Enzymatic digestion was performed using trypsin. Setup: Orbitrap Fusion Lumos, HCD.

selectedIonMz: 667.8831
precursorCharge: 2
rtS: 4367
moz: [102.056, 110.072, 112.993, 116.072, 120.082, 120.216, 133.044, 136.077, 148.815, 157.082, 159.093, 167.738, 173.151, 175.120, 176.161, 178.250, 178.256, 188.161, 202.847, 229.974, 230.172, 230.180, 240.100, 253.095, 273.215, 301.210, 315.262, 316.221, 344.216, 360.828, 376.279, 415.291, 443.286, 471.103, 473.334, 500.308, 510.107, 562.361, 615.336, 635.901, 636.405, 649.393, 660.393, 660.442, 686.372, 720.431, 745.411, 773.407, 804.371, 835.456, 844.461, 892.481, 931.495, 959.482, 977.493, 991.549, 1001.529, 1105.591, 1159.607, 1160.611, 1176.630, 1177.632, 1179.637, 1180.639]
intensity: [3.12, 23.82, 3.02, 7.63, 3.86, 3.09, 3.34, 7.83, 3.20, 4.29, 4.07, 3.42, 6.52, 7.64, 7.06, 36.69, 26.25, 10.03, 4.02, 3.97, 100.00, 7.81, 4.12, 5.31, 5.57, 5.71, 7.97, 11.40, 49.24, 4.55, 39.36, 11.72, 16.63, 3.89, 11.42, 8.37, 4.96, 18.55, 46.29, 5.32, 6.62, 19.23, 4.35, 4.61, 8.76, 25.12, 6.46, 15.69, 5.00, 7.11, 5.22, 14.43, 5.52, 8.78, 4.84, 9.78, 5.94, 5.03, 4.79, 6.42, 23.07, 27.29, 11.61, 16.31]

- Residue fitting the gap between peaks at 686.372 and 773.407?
  The gap is 87.035, which matches serine (S), residue mass 87.032.

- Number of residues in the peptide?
  8 residues in total.

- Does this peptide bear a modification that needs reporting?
  Yes, the peptide has a TMT 6/10/11-plex tag on the N-terminus and a TMT 6/10/11-plex tag on K8.

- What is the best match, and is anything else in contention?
  [TMT6plex]-NVGDASWK[TMT6plex]
Estimated confidence: very strong
Could also be: none found

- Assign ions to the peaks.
  intact tag (230.172) | b1 (344.216) | b4 (615.336) | y1 (376.279) | y4 (720.431) | y3 (649.393) | y2 (562.361) | b2 (443.286) | b6 (773.407) | y6 (892.481) | a2 (415.291) | a1 (316.221) | y7 (991.549) | b7 (959.482) | b5 (686.372) | b3 (500.308) | y5 (835.456) | a6 (745.411) | a7 (931.495) | W immonium (159.093)

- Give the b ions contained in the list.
  b1, b2, b3, b4, b5, b6 and b7.